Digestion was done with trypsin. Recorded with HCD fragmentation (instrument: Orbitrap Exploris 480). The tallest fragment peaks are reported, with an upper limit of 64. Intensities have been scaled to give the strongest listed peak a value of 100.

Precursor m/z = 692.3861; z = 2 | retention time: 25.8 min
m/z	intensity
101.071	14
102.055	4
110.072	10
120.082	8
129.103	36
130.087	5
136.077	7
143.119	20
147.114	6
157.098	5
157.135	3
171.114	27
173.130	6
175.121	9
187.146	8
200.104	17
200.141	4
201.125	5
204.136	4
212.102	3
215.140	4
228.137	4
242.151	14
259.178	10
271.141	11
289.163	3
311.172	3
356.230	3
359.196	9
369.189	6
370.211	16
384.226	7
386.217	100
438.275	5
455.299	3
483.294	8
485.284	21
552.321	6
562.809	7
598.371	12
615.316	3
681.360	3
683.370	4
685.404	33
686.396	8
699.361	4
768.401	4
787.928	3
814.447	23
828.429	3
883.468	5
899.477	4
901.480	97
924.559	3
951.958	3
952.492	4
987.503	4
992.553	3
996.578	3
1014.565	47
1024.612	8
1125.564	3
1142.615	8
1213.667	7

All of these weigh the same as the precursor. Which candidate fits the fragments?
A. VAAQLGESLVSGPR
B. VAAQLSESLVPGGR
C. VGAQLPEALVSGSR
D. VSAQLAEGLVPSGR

B
b and y ions with a match: 9 for A, 15 for B, 3 for C and 4 for D.

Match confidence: near certain, 99%
Peak annotations: 386.217 is y4, 901.480 is y9, 1014.565 is y10, 685.404 is y7, 171.114 is b2, 814.447 is y8, 485.284 is y5, 143.119 is a2, 200.104 is AQ internal, 370.211 is b4, 242.151 is b3, 101.071 is imm Q, 598.371 is y6, 271.141 is AAQ internal, 175.121 is y1, 483.294 is b5, 1142.615 is y11, 562.809 is y11-H2O++, 384.226 is AAQL internal, 1213.667 is y12, 173.130 is LS-CO internal, 369.189 is y4-NH3, 552.321 is b6-H2O, 883.468 is y9-H2O, 201.125 is LS internal, 102.055 is imm E, 768.401 is b8-H2O, 212.102 is PGG internal, 311.172 is VPGG internal, 681.360 is b7-H2O, 289.163 is y3, 455.299 is a5